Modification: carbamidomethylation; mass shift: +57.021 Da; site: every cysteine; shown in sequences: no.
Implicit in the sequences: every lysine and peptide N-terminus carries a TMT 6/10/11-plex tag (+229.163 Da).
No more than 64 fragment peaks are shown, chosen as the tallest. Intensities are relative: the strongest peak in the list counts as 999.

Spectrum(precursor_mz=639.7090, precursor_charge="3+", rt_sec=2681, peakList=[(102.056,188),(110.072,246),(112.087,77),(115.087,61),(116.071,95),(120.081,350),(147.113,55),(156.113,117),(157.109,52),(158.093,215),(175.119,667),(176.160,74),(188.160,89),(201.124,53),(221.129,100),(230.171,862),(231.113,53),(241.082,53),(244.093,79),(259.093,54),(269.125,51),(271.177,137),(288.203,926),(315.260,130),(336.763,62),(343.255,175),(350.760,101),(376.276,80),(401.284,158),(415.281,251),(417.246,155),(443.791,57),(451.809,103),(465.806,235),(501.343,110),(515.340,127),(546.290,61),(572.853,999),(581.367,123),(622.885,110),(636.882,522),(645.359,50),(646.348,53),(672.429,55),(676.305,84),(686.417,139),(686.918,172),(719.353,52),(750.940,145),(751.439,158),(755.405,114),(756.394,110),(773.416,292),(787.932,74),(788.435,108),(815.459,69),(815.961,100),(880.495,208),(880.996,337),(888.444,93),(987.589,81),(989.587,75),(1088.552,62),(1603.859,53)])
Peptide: IKETVDQVEELR - 99%
PTMs: only the fixed ones
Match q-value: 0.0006
Source protein: Cytoplasmic dynein 1 heavy chain 1 (Dync1h1, Q9JHU4)
Position in protein: 3206-3217
Protein's organism: Mus musculus
Precursor neutral mass: 1916.105 Da
Fragment annotation: 102.056: E immonium, 112.087: R-NH3 immonium, 157.109: y1-H2O, 158.093: y1-NH3, 175.119: y1, 201.124: TV internal, 230.171: cleaved tag, 241.082: EE-H2O internal, 244.093: DQ internal, 259.093: EE internal, 271.177: y2-NH3, 288.203: y2, 315.260: a1, 343.255: b1, 350.760: b2++, 415.281: b3++, 417.246: y3, 465.806: b4++, 515.340: b5++, 546.290: y4, 572.853: b6++, 636.882: b7++, 645.359: y5, 686.417: b8++, 686.918: b8++ isotope, 750.940: b9++, 751.439: b9++ isotope, 755.405: y6-H2O, 756.394: y6-NH3, 773.416: y6, 787.932: y11++, 788.435: y11++ isotope, 815.459: b10++, 815.961: b10++ isotope, 888.444: y7, 1088.552: y9

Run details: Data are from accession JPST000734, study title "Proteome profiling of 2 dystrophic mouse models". The origin of the sample is Mus musculus. The sample: strain: C57BL/6 background; material: tibialis anterior muscle; health: mixed: healthy and Duchenne muscular dystrophy models; time: 16 weeks of age; multiplexed genotypes: wild type, mdx, mdx52 (3 mice each); fraction: IEF fraction 45. Protease: trypsin. Recorded with HCD fragmentation (instrument: Q Exactive).